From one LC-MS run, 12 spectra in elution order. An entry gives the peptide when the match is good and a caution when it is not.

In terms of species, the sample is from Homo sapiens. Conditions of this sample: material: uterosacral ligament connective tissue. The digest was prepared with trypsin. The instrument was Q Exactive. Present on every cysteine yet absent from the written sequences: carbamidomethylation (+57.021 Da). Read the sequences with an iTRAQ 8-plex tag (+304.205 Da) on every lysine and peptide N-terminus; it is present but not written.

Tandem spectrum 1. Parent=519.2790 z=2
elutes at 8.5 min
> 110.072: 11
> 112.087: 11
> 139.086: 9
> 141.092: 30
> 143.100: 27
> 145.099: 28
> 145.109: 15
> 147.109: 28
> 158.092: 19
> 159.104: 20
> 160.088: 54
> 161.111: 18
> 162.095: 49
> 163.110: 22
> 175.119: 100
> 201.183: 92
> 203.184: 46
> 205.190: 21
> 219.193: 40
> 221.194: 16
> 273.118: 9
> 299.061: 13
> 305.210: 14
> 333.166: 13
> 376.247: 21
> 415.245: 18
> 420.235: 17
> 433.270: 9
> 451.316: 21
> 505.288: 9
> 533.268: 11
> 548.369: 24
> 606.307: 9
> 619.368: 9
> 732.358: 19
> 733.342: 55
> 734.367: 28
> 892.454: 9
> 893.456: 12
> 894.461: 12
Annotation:
y(1) +R: 175.119
y(5): 533.268
b(1) +A: 376.247
b(2) +E: 505.288
y(1)-NH3: 158.092
y(2)-NH3: 273.118
immonium R-NH3: 112.087
Call: AETAAN[Deamidated]R
Estimated confidence: strong, 95%

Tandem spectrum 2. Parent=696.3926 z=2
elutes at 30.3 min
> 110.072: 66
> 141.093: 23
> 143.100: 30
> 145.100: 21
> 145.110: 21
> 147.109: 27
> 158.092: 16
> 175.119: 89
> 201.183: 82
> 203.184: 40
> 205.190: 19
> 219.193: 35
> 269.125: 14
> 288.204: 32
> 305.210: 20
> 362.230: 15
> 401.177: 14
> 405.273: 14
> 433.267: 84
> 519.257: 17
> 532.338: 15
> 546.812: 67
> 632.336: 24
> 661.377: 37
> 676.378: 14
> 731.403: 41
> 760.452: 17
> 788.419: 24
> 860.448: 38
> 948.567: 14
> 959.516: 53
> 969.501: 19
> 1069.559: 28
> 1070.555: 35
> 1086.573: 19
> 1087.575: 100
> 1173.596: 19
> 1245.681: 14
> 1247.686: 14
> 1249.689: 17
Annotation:
y(1) +R: 175.119
y(4) +TNQ[Deamidated]: 519.257
y(5) +L: 632.336
y(6) +V: 731.403
y(7) +E: 860.448
y(8) +V: 959.516
b(1) +Q: 433.267
b(2) +V: 532.338
b(3) +E: 661.377
b(4) +V: 760.452
y(1)-NH3: 158.092
y(3)-NH3: 401.177
a(1): 405.273
tag ion: 305.210
Call: QVEVLTNQ[Deamidated]R
Estimated confidence: very strong, 98%
Organism: Homo sapiens

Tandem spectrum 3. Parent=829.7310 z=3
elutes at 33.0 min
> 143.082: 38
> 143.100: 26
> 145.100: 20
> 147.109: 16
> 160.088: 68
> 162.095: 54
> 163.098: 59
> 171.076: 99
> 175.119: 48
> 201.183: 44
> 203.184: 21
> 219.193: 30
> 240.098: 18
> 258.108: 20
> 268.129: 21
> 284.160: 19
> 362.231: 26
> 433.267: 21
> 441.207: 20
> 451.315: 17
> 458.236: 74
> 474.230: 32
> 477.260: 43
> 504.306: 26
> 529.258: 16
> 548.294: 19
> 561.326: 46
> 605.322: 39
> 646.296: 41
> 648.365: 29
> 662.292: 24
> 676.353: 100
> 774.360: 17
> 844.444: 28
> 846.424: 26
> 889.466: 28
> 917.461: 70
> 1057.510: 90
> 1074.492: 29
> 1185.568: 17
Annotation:
y(1) +R: 175.119
y(4) +PGE: 458.236
y(6) +GM: 646.296
y(7) +Q: 774.360
y(10) +P[Oxidation]GL: 1057.510
y(10) 2+: 529.258
y(12) +GA: 1185.568
b(1) +G: 362.231
b(2) +D: 477.260
b(3) +A: 548.294
b(4) +G: 605.322
b(5) +A: 676.353
b(7) +P[Oxidation]G: 846.424
b(8) +A: 917.461
y(4)-NH3: 441.207
a(5): 648.365
a(8): 889.466
internal-P[Oxidation]G-CO: 143.082
internal-P[Oxidation]G: 171.076
internal-P[Oxidation]GS-H2O: 240.098
internal-P[Oxidation]GS: 258.108
internal-P[Oxidation]GL: 284.160
Call: GDAGAP[Oxidation]GAP[Oxidation]GSQGAP[Oxidation]GLQGMPGER
Estimated confidence: moderate, 70%

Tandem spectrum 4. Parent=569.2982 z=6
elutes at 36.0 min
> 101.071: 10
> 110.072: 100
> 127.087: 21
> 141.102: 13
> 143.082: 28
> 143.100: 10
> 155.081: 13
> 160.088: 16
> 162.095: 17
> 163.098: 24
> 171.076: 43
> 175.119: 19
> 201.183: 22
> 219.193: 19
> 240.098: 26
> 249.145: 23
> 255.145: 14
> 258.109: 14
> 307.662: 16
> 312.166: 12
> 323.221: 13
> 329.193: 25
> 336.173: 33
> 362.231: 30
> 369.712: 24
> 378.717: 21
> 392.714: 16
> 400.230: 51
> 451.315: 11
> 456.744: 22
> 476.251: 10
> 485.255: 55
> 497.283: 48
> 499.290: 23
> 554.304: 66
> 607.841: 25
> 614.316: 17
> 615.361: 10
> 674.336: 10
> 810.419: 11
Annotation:
y(1) +R: 175.119
y(3) +GP: 329.193
y(4) +A: 400.230
y(6) +PG: 554.304
y(9) 2+ +CRV: 485.255
y(2)-NH3: 255.145
y(3)-NH3: 312.166
immonium Q: 101.071
Call: VELMPLPPWQPVGEN[Deamidated]FTLSCRVPGAGPR via the M+1 peak
Estimated confidence: very weak, 35%
Also possible: VELMPLPPWQPVGENFTLSCRVPGAGPR via the M+2 peak (very weak, 10%); VELMPLPPWQ[Deamidated]PVGENFTLSCRVPGAGPR via the M+1 peak (very weak, 10%)

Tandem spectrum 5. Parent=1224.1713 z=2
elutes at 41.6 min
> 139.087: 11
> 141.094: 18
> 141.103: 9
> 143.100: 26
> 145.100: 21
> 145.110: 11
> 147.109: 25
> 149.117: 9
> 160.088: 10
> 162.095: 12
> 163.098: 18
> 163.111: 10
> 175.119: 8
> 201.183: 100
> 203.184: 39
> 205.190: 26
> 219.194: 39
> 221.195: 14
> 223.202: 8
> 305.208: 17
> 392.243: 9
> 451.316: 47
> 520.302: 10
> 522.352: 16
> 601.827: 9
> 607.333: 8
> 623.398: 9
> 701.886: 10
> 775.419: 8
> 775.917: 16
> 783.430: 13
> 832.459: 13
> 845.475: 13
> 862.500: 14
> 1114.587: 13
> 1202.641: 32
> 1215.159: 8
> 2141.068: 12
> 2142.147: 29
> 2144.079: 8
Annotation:
y(1) +K: 451.316
y(2) +A: 522.352
y(3) +T: 623.398
y(4) +C: 783.430
b(1) +S: 392.243
b(2) +Q: 520.302
b(3) +S: 607.333
b(5) +VR: 862.500
b(9): 1202.641
b(9) 2+: 601.827
b(11) 2+ +VT: 701.886
b(12) 2+ +F: 775.419
b(5)-NH3: 845.475
b(12) 2+ iso1: 775.917
Call: SQSVRPGADVTFICTAK via the M+2 peak
Estimated confidence: very strong, 99%
Organism: Homo sapiens

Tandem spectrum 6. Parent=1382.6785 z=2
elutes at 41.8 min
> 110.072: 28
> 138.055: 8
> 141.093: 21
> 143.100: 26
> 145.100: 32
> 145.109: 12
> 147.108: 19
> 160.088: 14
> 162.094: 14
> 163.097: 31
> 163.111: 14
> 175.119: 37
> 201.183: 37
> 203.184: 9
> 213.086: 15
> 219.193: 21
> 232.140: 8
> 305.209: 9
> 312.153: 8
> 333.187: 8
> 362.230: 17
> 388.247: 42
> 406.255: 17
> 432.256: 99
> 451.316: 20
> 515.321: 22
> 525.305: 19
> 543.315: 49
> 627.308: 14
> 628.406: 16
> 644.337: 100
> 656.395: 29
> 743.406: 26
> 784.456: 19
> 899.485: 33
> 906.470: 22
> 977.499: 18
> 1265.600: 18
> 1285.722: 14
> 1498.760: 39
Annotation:
y(1) +R: 175.119
y(2) +G: 232.140
y(3) +T: 333.187
y(4) +V: 432.256
y(6) +PD: 644.337
y(7) +V: 743.406
y(8) +Y: 906.470
y(9) +A: 977.499
y(14): 1498.760
b(1) +T: 406.255
b(2) +H: 543.315
b(3) +I: 656.395
b(4) +Q: 784.456
b(5) +D: 899.485
b(8) +NHD: 1265.600
y(6)-NH3: 627.308
b(2)-H2O: 525.305
a(2): 515.321
a(3): 628.406
internal-PD: 213.086
internal-VPD: 312.153
immonium H: 110.072
tag ion: 305.209
Call: THIQDNHDGTYTVAYVPDVTGR via the M+1 peak
Estimated confidence: very strong, 98%
Organism: Homo sapiens

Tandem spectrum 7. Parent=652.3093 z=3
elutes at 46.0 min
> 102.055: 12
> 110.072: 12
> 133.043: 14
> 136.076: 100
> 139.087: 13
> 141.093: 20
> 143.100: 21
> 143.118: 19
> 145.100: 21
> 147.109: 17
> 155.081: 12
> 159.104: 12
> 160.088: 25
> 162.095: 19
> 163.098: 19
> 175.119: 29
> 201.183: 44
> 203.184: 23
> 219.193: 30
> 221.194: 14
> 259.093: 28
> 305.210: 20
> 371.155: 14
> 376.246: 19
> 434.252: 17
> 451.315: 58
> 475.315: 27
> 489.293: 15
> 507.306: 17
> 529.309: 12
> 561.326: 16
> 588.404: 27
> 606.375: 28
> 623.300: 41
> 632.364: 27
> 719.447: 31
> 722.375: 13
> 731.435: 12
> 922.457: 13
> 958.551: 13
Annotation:
y(1) +R: 175.119
y(5): 623.300
b(2) +TT: 507.306
b(3) +V: 606.375
b(4) +L: 719.447
b(2)-H2O: 489.293
immonium E: 102.055
immonium C(cam): 133.043
immonium Y: 136.076
tag ion: 305.210
Call: TTVLYECCPGYMR via the M+1 peak
Estimated confidence: moderate, 65%

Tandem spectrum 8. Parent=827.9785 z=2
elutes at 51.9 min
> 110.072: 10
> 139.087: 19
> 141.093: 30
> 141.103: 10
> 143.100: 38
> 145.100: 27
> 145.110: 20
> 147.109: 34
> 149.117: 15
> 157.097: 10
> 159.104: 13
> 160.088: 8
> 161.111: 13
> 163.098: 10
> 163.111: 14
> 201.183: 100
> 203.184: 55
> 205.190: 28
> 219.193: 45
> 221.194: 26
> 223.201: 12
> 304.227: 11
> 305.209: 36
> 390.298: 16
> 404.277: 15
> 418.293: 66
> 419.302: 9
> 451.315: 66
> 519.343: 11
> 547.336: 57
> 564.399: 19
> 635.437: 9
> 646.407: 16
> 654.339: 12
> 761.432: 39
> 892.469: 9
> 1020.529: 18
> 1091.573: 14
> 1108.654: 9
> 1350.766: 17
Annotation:
y(1) +K: 451.315
y(2) +L: 564.399
y(3) +A: 635.437
b(1) +L: 418.293
b(2) +E: 547.336
b(3) +V: 646.407
b(4) +N[Deamidated]: 761.432
b(5) +M: 892.469
b(6) +Q: 1020.529
b(7) +A: 1091.573
a(1): 390.298
a(2): 519.343
tag ion: 305.209
Call: LEVN[Deamidated]MQALK
Estimated confidence: very strong, 99%
Organism: Homo sapiens

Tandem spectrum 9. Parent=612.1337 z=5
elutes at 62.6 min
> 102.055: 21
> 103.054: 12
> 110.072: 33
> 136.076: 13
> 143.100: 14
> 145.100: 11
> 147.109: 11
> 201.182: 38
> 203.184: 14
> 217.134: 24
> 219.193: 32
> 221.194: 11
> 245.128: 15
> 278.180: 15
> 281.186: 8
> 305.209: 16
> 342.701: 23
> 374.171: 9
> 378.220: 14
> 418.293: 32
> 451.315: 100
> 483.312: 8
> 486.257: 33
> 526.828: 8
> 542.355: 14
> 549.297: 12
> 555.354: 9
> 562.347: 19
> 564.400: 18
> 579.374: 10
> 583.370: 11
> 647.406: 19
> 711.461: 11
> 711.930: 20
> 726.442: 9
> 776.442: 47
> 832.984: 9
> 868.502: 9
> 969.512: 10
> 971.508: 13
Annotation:
y(1) +K: 451.315
y(2) +Q: 579.374
y(3) +F: 726.442
b(1) +L: 418.293
b(2) +H: 555.354
b(2) 2+: 278.180
b(3) 2+ +E: 342.701
b(4) 2+ +A: 378.220
b(6) +TD: 971.508
b(6) 2+: 486.257
y(2)-NH3: 562.347
b(14)-H2O 2+: 969.512
internal-PF-CO: 217.134
internal-PF: 245.128
internal-PFE: 374.171
immonium E: 102.055
immonium H: 110.072
immonium Y: 136.076
tag ion: 305.209
Call: LHEATDYPWRPALTPFEFQK via the M+2 peak
Estimated confidence: strong, 90%
Organism: Homo sapiens

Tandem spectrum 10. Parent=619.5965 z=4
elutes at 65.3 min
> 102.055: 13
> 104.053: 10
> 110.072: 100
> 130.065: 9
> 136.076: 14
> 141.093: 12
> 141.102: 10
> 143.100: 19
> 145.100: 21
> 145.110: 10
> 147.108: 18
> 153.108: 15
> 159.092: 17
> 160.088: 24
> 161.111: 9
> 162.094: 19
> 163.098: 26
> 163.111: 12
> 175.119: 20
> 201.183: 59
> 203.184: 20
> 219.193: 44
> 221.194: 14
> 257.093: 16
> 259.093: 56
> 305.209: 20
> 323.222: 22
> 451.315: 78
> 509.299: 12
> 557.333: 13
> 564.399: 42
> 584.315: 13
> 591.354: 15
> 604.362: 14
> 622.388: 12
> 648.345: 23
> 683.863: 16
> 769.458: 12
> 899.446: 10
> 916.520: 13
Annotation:
y(1) +K: 451.315
y(2) +I: 564.399
b(2) +GF: 509.299
b(3) +L: 622.388
b(4) +F: 769.458
b(5) +F: 916.520
b(7) 2+ +HN: 584.315
b(8) 2+ +Q: 648.345
b(9) 2+ +A: 683.863
b(13) 2+: 899.446
immonium E: 102.055
immonium H: 110.072
Call: GFLFFHNQATSNEIIK via the M+1 peak
Estimated confidence: very strong, 99%
Organism: Homo sapiens

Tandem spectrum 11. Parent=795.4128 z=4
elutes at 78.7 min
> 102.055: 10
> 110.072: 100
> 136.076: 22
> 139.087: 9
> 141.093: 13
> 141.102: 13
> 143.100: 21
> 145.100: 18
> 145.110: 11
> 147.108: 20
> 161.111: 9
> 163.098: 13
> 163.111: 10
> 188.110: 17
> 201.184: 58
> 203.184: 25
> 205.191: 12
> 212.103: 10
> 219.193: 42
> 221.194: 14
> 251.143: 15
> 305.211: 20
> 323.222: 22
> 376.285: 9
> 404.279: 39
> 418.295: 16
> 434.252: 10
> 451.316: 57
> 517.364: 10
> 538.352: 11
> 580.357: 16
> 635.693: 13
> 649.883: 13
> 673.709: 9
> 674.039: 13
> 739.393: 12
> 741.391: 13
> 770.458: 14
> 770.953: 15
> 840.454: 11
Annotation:
y(1) +K: 451.316
y(2) +S: 538.352
b(1) +E: 434.252
b(4) +FAS: 739.393
immonium E: 102.055
immonium H: 110.072
tag ion: 305.211
Call: EFASHLQQLQDALN[Deamidated]ELTEEHSK via the M+2 peak
Estimated confidence: very weak, 15%
Also possible: EFASHLQ[Deamidated]QLQDALNELTEEHSK via the M+2 peak (very weak, 5%); EFASHLQQLQDALNELTEEHSK via the M+3 peak (very weak, 5%)

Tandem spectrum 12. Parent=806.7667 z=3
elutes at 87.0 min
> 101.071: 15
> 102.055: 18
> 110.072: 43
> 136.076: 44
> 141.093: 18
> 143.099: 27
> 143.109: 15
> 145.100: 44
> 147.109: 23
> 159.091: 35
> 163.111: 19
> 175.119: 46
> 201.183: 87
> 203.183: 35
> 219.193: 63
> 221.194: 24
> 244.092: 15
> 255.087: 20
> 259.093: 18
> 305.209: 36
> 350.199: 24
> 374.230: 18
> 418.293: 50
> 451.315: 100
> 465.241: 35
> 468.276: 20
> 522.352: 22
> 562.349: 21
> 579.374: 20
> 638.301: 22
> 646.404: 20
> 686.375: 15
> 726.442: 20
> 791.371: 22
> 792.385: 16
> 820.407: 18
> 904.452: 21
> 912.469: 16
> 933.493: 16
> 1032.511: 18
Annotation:
y(1) +K: 451.315
y(2) +Q: 579.374
y(3) +F: 726.442
b(1) +Y: 468.276
b(3) +CY: 791.371
b(4) +L: 904.452
b(5) +Q: 1032.511
y(2)-NH3: 562.349
immonium Q: 101.071
immonium E: 102.055
immonium Y: 136.076
tag ion: 305.209
Call: YCYLQNEVFGLFQK via the M+1 peak
Estimated confidence: very strong, 99%
Organism: Homo sapiens